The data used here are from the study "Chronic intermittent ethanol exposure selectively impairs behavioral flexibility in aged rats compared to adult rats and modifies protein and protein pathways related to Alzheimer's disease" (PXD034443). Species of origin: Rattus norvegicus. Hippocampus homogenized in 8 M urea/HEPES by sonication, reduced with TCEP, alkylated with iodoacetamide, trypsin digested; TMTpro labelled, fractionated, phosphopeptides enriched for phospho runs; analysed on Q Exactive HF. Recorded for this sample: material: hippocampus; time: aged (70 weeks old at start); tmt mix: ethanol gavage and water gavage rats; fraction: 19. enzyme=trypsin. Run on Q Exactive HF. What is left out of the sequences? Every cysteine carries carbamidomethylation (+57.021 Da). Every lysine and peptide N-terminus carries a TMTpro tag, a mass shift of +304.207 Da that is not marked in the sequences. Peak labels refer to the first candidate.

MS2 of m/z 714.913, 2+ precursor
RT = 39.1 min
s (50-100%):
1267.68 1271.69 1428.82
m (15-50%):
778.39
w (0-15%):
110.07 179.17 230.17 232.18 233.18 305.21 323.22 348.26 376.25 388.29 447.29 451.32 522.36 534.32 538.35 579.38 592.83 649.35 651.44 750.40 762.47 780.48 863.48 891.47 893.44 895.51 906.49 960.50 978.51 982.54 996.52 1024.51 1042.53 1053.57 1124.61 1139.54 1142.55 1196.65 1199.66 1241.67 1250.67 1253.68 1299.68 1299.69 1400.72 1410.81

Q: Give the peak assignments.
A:
y1	451.32
y2	538.35
y3	651.44
y4	780.48
y5	895.51
y6	982.54
y7	1053.57
b1	376.25
b2	447.29
b3	534.32
b4	649.35
b5	778.39
b6	891.47
b7	978.51
y4-H2O	762.47
b7-H2O	960.50
a1	348.26
a5	750.40
a6	863.48
p	1428.82
cleaved tag	305.21

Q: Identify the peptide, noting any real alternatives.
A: AASDELSK
Match confidence: very strong